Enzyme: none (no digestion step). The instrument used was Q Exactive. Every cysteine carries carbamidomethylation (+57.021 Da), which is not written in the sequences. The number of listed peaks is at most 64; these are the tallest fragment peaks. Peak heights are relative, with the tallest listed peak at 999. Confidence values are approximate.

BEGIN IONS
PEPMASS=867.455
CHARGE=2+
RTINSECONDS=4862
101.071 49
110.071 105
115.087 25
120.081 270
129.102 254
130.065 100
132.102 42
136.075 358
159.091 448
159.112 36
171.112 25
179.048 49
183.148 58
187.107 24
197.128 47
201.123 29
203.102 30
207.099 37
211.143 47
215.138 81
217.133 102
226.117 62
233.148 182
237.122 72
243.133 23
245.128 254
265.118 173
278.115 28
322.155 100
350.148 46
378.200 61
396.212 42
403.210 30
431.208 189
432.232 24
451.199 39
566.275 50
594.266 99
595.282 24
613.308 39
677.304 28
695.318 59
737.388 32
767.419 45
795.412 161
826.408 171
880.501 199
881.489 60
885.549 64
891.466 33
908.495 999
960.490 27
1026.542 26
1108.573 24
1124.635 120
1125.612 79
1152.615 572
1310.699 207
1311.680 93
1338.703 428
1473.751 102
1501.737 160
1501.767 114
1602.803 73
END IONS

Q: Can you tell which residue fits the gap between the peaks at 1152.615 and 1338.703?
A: Difference 186.088, in line with tryptophan (W) (residue mass 186.079).

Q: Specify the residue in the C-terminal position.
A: That is leucine or isoleucine (L/I).

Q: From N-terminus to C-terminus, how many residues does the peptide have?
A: It contains 13 residues.

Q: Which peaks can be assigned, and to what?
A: imm(Q) = 101.071, imm(F) = 120.081, y1 = 132.102, imm(Y) = 136.075, imm(W) = 159.091, LP-CO internal = 183.148, SL internal = 201.123, LP internal = 211.143, y2-H2O = 215.138, PF-CO internal = 217.133, y2 = 233.148, YT-CO internal = 237.122, PF internal = 245.128, YT internal = 265.118, WY-CO internal = 322.155, WY internal = 350.148, y3-H2O = 378.200, y3 = 396.212, PFW internal = 431.208, b3 = 432.232, WYT internal = 451.199, PFWY internal = 594.266, PFWYT internal = 695.318, a6 = 767.419, b6 = 795.412, y6 = 826.408, a7 = 880.501, b7-NH3 = 891.466, b7 = 908.495, b9 = 1152.615, a10 = 1310.699, b10 = 1338.703, b11 = 1501.767, b12 = 1602.803

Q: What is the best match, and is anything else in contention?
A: {"FQRYSLLPFWYTL": "99%"}

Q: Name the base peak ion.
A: The signal at m/z 908.495 corresponds to b7, namely the first 7 residues (FQRYSLL), charge 1+.